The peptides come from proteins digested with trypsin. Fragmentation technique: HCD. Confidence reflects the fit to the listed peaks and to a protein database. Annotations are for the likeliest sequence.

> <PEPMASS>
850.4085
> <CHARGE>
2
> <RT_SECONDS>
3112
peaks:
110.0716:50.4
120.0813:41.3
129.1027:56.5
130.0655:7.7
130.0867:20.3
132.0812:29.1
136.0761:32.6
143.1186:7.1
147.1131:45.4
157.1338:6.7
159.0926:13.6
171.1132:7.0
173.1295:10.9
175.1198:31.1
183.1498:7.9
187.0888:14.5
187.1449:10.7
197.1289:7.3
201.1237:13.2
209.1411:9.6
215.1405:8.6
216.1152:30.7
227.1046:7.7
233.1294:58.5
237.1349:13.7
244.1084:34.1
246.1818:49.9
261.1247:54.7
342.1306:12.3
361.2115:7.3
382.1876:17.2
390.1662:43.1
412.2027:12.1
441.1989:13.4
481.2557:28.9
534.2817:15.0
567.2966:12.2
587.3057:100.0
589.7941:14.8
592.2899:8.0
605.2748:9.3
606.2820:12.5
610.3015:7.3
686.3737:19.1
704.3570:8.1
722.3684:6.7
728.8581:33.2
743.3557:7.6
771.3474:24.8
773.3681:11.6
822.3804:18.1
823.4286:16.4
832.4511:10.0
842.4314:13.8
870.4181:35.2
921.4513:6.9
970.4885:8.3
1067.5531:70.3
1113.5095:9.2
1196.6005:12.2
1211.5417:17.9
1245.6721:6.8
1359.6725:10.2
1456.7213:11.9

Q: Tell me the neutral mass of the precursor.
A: M = (m/z − 1.00728) × 2 = 1698.802 Da.

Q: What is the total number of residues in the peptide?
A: 14 residues.

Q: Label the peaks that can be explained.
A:
110.0716 → imm(H)
120.0813 → imm(F)
129.1027 → y1-18
130.0867 → y1-17
136.0761 → imm(Y)
147.1131 → y1
159.0926 → imm(W)
197.1289 → int. VP
209.1411 → int. HV-28
216.1152 → a2
227.1046 → int. EP
233.1294 → int. PY-28
237.1349 → int. HV
244.1084 → b2
246.1818 → y2
261.1247 → int. PY
342.1306 → int. PED
361.2115 → y3
382.1876 → int. PFH
390.1662 → int. PYE
441.1989 → int. VPED
481.2557 → int. PFHV
534.2817 → y9^2+
587.3057 → y5
589.7941 → y10-18^2+
686.3737 → y6
728.8581 → y12^2+
771.3474 → int. PYEPFH
823.4286 → y7
970.4885 → y8
1067.5531 → y9
1113.5095 → b9
1196.6005 → y10
1359.6725 → y11
1456.7213 → y12

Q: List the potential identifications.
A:
1) GWPYEPFHVPEDVK, probability 99%

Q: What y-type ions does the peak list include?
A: y1, y2, y3, y5, y6, y7, y8, y9, y10, y11 and y12.

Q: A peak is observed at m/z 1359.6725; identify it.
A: At m/z 1359.6725: y11, corresponding to the last 11 residues (YEPFHVPEDVK), charge 1+.

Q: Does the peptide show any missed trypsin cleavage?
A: None.